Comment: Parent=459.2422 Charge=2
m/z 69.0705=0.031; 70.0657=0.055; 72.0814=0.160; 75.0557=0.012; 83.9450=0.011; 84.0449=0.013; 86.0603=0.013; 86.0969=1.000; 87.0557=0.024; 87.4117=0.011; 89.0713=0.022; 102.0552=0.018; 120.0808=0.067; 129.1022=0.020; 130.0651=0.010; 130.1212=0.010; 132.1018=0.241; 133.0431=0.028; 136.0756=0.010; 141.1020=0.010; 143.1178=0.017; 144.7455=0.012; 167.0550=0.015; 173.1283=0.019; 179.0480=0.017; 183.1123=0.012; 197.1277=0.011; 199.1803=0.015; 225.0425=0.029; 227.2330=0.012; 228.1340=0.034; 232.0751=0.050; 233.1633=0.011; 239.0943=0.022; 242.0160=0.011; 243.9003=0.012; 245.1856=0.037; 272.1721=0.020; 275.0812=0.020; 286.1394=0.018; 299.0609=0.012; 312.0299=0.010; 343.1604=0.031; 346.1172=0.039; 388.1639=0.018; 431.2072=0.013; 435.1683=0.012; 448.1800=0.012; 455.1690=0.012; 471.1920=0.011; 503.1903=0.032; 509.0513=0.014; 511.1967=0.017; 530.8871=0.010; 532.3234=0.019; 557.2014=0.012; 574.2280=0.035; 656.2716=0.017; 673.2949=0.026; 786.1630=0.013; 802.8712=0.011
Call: AC[Carbamidomethyl]NLDVIL
Match confidence: very likely
Close rivals: n/a
PTMs: carbamidomethylation on C2
Elemental formula: C39H68N10O13S
Monoisotopic mass: 916.4688 Da
Precursor error: +1.1 ppm
Backbone bonds with an ion: 5 of 7
Protein's organism: Homo sapiens
Observed mass: 916.470 Da
Identified fragments: 72.0814 (Imm-V), 86.0969 (Imm-L/I), 87.0557 (Imm-N), 132.1018 (y1), 133.0431 (Imm-C(cam)), 228.1340 (internal NL), 232.0751 (b2), 245.1856 (y2), 275.0812 (internal C[Carbamidomethyl]N), 343.1604 (internal NLD), 346.1172 (b3), 388.1639 (internal C[Carbamidomethyl]NL), 503.1903 (internal C[Carbamidomethyl]NLD), 557.2014 (b5-17), 574.2280 (b5), 656.2716 (b6-17), 673.2949 (b6)

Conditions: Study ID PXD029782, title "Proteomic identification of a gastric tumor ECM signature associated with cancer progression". Source organism: Homo sapiens. The study characterizes the extracellular matrix proteome of human gastric mucosa to find ECM remodeling linked to gastric cancer. Tissue from nine gastric adenocarcinoma patients (tumor, normal mucosa about 1 cm away and normal mucosa about 5 cm away) was decellularized and analysed by label-free quantitative proteomics. Conditions of this sample: material: normal distant gastric mucosa ECM (decellularized); clinical group: gastric adenocarcinoma patient. The proteins underwent trypsin digestion. MS/MS on Q Exactive, fragmentation by HCD.